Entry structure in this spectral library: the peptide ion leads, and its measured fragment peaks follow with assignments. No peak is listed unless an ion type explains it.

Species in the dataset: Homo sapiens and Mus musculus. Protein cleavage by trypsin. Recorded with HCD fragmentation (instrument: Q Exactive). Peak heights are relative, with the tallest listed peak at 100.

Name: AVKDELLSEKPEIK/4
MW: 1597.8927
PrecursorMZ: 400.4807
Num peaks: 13
129.1023 100 y1-H2O
130.0863 21 y1-NH3
143.1177 18 a2
147.1124 24 y1
171.1127 11 b2
260.1966 19 y2
415.7345 26 y7++
472.2803 16 y8++
486.2946 22 y4
543.2786 15 b5
614.3850 11 y5
656.3595 12 b6
830.4638 6 y7
Estimated confidence: 99%

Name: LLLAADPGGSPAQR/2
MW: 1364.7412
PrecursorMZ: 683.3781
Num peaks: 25
101.0713 2 imm. Q
157.1336 5 LA-CO internal
175.1189 5 y1
185.1276 8 LA internal
199.1798 21 a2
227.1750 42 b2
256.1657 6 LAA internal
258.1095 2 AAD internal
298.2134 5 LLA internal
340.2600 16 b3
369.2492 7 LLAA internal
371.1911 13 LAAD internal
385.2002 9 y8++
411.2968 7 b4
442.7111 4 y9++
471.2708 5 y4
597.3637 2 b6
615.3199 4 y6
672.3384 7 y7
752.3759 2 y8-NH3
769.3942 100 y8
884.4170 18 y9
955.4567 18 y10
1026.4944 16 y11
1139.5846 10 y12
Estimated confidence: 99%

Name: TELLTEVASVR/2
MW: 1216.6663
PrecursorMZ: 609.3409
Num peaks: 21
84.0452 3 imm. E-H2O
86.0970 42 imm. L/I
102.0554 4 imm. E
175.1183 10 y1
187.1428 3 LT-CO internal
199.1804 12 LL-CO internal
203.1024 32 a2
215.1388 4 LT internal
227.1754 4 LL internal
231.0974 100 b2
326.1722 4 b3-H2O
344.1816 47 b3
361.2187 7 y3
428.7474 3 y8-H2O++
432.2570 14 y4
457.2647 5 b4
531.3231 24 y5
660.3655 29 y6
761.4139 93 y7
874.4963 54 y8
987.5789 35 y9
Estimated confidence: 99%